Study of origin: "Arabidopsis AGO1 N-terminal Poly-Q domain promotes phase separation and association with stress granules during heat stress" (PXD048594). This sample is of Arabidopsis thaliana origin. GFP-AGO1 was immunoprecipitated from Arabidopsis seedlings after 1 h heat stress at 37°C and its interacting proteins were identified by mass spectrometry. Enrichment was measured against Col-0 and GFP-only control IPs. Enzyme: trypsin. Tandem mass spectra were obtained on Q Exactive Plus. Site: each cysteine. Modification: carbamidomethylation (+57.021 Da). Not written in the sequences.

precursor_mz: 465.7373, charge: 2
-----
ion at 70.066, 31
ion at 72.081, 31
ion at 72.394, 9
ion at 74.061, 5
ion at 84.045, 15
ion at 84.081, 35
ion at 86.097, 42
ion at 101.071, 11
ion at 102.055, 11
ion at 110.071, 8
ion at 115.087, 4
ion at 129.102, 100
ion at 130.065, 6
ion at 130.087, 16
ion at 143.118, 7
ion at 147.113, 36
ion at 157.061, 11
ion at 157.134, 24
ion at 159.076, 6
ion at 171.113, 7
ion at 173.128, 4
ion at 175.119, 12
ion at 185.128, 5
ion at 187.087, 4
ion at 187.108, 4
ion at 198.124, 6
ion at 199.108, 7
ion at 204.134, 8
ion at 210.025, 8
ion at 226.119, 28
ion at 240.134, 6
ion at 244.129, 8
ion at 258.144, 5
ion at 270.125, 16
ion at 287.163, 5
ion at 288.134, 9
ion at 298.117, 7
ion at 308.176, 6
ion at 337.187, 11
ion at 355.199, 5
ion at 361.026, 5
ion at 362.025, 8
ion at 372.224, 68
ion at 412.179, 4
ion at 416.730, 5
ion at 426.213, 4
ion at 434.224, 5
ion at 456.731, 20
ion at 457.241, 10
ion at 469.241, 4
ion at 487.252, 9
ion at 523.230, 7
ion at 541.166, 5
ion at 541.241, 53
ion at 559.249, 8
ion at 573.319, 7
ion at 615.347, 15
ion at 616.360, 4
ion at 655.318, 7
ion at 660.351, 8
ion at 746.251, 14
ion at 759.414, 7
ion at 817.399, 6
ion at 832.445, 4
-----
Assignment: EWKDPQK
Match confidence: 98%
Close rivals: none
Theoretical neutral mass: 929.4607 Da; Error: -0.7 ppm; Intensity explained: 55%; Bonds covered: 4 of 6; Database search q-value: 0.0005; Precursor neutral mass: 929.460 Da; Order not shown by the fragments: E1-W2, P5-Q6
Peak identities: y(1)+ (147.113); y(3)+ (372.224); y(4)+ (487.252); y(4)++ (244.129); y(5)+ (615.347); y(5)++ (308.176); b(4)+ (559.249); y(1)-H2O+ (129.102); y(1)-NH3+ (130.087); y(2)-NH3+ (258.144); y(3)-NH3+ (355.199); y(4)-H2O+ (469.241); b(2)-H2O+ (298.117); b(3)-H2O+ (426.213); b(4)-H2O+ (541.241); a(1)+ (102.055); a(2)+ (288.134); p-H2O++ (456.731); immonium P (70.066); immonium E-H2O (84.045); immonium K-NH3 (84.081); immonium Q (101.071)